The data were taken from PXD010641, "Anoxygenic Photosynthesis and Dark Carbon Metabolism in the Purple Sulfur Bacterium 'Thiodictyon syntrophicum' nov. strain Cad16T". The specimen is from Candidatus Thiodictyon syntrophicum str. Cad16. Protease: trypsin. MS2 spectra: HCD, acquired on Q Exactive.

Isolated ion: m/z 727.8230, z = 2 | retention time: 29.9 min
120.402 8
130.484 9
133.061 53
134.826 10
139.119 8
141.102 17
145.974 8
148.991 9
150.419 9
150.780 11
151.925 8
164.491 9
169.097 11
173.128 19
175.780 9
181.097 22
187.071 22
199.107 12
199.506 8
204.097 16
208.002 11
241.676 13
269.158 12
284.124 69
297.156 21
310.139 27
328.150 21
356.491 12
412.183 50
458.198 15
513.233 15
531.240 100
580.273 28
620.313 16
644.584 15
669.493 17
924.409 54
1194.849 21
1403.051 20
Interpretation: PADPAGADQTPTEAN
Confidence: 0.90
Modified residues: none
Molecular formula: C59H91N17O26
Error: -0.5 ppm
Intensity explained: 66%
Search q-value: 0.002
From protein: Type VI secretion system-associated protein (THSYN_32545, A0A2K8UJA2)
Residues: 164-178
Taxon: Candidatus Thiodictyon
Precursor neutral mass: 1453.631 Da
Order not shown by the fragments: P1-A2, P4-A7, D8-T10, P11-E13
Explained peaks:
- y1, 133.06
- a2, 141.10
- b2, 169.10
- internal TP-H2O, 181.10
- y2-NH3, 187.07
- internal TP, 199.11
- y2, 204.10
- b3, 284.12
- internal PAGA, 297.16
- internal PTE-H2O, 310.14
- internal PTE, 328.15
- internal PAGAD, 412.18
- y5-H2O, 513.23
- y5, 531.24
- b7, 580.27
- b10, 924.41